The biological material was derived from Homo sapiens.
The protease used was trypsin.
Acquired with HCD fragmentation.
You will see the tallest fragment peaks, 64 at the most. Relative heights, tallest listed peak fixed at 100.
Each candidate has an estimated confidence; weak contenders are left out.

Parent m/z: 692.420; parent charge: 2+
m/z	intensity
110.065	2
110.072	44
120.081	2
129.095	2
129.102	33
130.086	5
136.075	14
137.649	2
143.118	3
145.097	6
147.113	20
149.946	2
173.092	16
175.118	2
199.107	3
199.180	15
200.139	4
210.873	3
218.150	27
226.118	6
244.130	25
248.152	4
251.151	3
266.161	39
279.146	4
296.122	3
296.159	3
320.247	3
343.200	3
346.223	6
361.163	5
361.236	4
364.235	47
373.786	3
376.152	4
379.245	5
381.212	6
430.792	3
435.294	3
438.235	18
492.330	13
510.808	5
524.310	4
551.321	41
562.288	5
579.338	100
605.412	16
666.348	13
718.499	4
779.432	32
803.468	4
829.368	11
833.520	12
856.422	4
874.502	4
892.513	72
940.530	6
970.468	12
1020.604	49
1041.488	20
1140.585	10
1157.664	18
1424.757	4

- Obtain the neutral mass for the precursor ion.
  Applying (m/z − 1.00728) × 2 yields 1382.825 Da.

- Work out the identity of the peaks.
  147.113 [y1 +K], 218.150 [y2 +A], 381.212 [y3 +Y], 438.235 [y4 +G], 551.321 [y5 +L], 666.348 [y6 +D], 779.432 [y7 +I], 892.513 [y8 +I], 1020.604 [y9 +K], 510.808 [y9++], 1157.664 [y10 +H], 579.338 [y10++], 364.235 [b3 +LIH], 492.330 [b4 +K], 605.412 [b5 +I], 718.499 [b6 +I], 833.520 [b7 +D], 129.102 [y1-H2O], 130.086 [y1-NH3], 200.139 [y2-H2O], 874.502 [y8-H2O], 346.223 [b3-H2O], 199.180 [a2], 251.151 [int IH], 266.161 [int HK], 379.245 [int IHK], 110.072 [imm H], 136.075 [imm Y]

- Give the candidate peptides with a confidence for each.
  LIHKIIDLGYAK
Conf.: 0.85
Competing matches: IIHKIIDLGYAK [0.15]

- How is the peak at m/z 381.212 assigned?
  The signal at m/z 381.212 corresponds to y3, namely the last 3 residues (YAK), charge 1+.